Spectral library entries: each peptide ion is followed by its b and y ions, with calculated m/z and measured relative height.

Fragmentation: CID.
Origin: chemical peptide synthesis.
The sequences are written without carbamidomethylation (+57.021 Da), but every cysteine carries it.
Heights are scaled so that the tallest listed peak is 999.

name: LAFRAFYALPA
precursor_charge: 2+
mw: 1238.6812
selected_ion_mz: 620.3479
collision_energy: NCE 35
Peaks
(1053.588 999) b9,
(575.824 420) b10²⁺,
(527.298 250) b9²⁺,
(187.108 200) y2,
(940.504 130) b8,
(563.806 110) y10²⁺,
(706.404 60) b6,
(869.467 60) b7,
(300.192 50) y3,
(470.756 50) b8²⁺,
(534.292 40) y5,
(1055.567 40) y9,
(454.753 30) y8²⁺,
(528.287 30) y9²⁺,
(371.229 20) y4,
(488.298 20) b4,
(559.335 20) b5,
(681.361 20) y6,
(752.398 20) y7,
(435.237 10) b7²⁺

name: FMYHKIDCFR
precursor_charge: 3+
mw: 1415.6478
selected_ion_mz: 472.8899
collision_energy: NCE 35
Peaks
(569.777 999) y8²⁺,
(635.297 240) y9²⁺,
(488.245 150) y7²⁺,
(279.116 60) b2,
(290.123 60) b4²⁺,
(482.218 60) y3,
(597.245 60) y4,
(838.424 60) y6,
(710.329 50) y5,
(410.712 40) b6²⁺,
(419.716 30) y6²⁺,
(442.180 10) b3,
(579.238 10) b4

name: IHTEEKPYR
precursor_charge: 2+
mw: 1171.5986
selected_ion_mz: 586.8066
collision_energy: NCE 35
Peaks
(922.463 999) y7,
(251.150 529) b2,
(530.265 350) y8²⁺,
(563.330 280) y4,
(821.415 180) y6,
(692.373 160) y5,
(435.235 150) y3,
(461.735 110) y7²⁺,
(610.283 110) b5,
(352.198 80) b3,
(481.241 80) b4,
(738.378 80) b6,
(998.494 30) b8,
(175.119 20) y1,
(338.182 20) y2,
(835.431 20) b7,
(241.124 10) b4²⁺,
(282.169 10) y4²⁺,
(411.211 10) y6²⁺,
(499.751 10) b8²⁺

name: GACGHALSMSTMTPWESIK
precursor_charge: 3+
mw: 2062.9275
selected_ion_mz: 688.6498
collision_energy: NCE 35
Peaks
(860.451 999) y7,
(653.273 777) b13²⁺,
(759.404 749) y6,
(667.298 333) b7,
(602.749 305) b12²⁺,
(537.229 250) b11²⁺,
(959.418 222) b18²⁺,
(991.492 222) y8,
(380.205 194) y6²⁺,
(430.729 194) y7²⁺,
(885.371 166) b9,
(546.773 139) y9²⁺,
(662.351 139) y5,
(859.360 139) b16²⁺,
(972.403 139) b10,
(1003.960 139) y18²⁺,
(476.271 111) y4,
(486.705 111) b10²⁺,
(1073.450 111) b11,
(260.197 83) y2,
(443.189 83) b9²⁺,
(496.250 83) y8²⁺,
(554.214 83) b6,
(590.289 83) y10²⁺,
(888.426 83) y16²⁺,
(902.876 83) b17²⁺,
(1092.539 83) y9,
(347.229 55) y3,
(483.177 55) b5,
(754.330 55) b8,
(755.868 55) y13²⁺,
(791.386 55) y14²⁺,
(1305.538 55) b13,
(794.839 28) b15²⁺,
(968.442 28) y17²⁺,
(1204.491 28) b12

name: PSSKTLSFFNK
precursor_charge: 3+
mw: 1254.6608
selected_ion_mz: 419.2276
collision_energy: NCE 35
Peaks
(408.224 999) y3,
(579.811 935) y10²⁺,
(400.219 548) b4,
(642.325 548) y5,
(555.293 387) y4,
(536.295 354) y9²⁺,
(185.092 193) b2,
(307.679 161) b6²⁺,
(498.263 129) b9²⁺,
(378.208 97) y6²⁺,
(492.779 97) y8²⁺,
(755.409 97) y6,
(856.456 97) y7,
(261.156 64) y2,
(272.124 64) b3,
(278.150 64) y4²⁺,
(321.666 64) y5²⁺,
(351.195 64) b7²⁺,
(501.267 64) b5,
(614.351 64) b6,
(147.113 32) y1,
(251.137 32) b5²⁺,
(701.383 32) b7

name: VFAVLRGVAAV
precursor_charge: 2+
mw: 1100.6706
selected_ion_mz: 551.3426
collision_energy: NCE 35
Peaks
(492.803 999) b10²⁺,
(842.525 549) b8,
(913.562 380) b9,
(855.541 290) y9,
(686.435 240) b6,
(685.436 220) y7,
(457.285 180) b9²⁺,
(984.599 160) b10,
(501.808 130) y10²⁺,
(530.334 130) b5,
(417.250 110) b4,
(189.123 100) y2,
(260.160 100) y3,
(572.352 100) y6,
(416.250 90) y5,
(247.144 80) b2,
(318.181 80) b3,
(784.504 80) y8,
(421.766 30) b8²⁺,
(428.274 30) y9²⁺,
(359.229 20) y4,
(743.456 20) b7,
(392.756 10) y8²⁺